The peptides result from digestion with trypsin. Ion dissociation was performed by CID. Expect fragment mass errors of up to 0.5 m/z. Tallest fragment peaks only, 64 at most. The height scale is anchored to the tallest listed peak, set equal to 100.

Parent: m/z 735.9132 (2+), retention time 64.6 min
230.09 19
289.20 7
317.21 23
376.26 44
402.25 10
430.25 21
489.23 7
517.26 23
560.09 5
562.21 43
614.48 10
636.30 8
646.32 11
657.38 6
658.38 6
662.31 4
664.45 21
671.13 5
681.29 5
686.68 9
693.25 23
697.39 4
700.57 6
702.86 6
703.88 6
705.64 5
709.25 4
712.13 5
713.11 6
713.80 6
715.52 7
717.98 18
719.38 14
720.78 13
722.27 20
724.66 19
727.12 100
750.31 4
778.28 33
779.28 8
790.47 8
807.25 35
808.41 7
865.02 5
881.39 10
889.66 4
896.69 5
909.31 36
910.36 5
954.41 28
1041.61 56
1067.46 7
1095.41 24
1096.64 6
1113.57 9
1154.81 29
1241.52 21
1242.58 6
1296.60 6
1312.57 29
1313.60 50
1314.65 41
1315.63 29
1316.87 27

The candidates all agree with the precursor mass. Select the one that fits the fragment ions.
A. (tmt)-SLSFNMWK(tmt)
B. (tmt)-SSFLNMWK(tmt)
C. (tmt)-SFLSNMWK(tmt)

A fits best.

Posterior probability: 99%
Annotated peaks: 289.20: a1+, 317.21: b1+, 376.26: y1+, 402.25: a2+, 430.25: b2+, 489.23: a3+, 517.26: b3+, 562.21: y2+, 636.30: a4+, 646.32: b4-H2O+, 664.45: b4+, 693.25: y3+, 727.12: precursor-H2O++, 750.31: a5+, 778.28: b5+, 779.28: b5+ isotope, 790.47: y4-NH3+, 807.25: y4+, 808.41: y4+ isotope, 881.39: a6+, 909.31: b6+, 910.36: b6+ isotope, 954.41: y5+, 1041.61: y6+, 1067.46: a7+, 1095.41: b7+